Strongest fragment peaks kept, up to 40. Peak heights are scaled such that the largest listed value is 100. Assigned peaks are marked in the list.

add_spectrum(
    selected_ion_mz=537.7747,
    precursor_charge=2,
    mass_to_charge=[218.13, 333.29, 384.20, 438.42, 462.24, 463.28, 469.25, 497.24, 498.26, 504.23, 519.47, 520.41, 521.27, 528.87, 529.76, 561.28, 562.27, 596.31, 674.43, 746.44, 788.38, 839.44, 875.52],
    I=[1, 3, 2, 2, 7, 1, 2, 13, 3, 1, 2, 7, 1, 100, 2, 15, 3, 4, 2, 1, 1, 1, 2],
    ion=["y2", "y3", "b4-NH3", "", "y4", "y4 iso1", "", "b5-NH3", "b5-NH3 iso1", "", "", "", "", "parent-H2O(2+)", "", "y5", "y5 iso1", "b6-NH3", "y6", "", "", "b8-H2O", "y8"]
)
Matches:
#1 QASNIVEDAK	almost certain
Error: -0.4 ppm | Backbone bonds with an ion: 6 of 9 | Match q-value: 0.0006

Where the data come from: Species in the dataset: Bathymodiolus thermophilus and Bathymodiolus azoricus. Sample details: material: gill tissue. Cleavage enzyme: trypsin. Fragment masses are of low resolution, good to about 0.5 m/z.